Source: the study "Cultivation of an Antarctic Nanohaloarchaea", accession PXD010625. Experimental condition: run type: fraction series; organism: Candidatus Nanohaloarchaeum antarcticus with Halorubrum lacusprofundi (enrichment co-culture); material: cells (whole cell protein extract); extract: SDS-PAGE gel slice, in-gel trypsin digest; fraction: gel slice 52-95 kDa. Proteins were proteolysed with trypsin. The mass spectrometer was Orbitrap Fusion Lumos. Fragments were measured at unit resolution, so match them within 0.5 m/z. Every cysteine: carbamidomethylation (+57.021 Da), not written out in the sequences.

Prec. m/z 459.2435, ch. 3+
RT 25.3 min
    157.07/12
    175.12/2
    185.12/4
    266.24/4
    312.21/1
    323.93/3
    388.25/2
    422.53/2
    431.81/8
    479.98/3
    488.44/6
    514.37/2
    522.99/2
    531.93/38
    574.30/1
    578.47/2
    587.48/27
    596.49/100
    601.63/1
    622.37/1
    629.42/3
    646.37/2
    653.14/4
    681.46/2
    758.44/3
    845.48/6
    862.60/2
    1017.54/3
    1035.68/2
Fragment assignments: y1 (175.12); y4 2+ (266.24); y5 (646.37); y5 2+ (323.93); y7 2+ (431.81); y8 2+ (488.44); y9 2+ (531.93); y10 2+ (596.49); y11 2+ (653.14); b2 (185.12); y5-NH3 (629.42); y6-NH3 (758.44); y10-H2O 2+ (587.48); a10 (1017.54); y1-H2O or a2 (157.07)
Sequence: AIESLSEDTVRR
Estimated probability: 99%
Modified residues: none
Formula: C56H98N18O22
Intensity explained: 89%
Backbone bonds with an ion: 8 of 11
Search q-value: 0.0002
Measured neutral mass: 1374.709 Da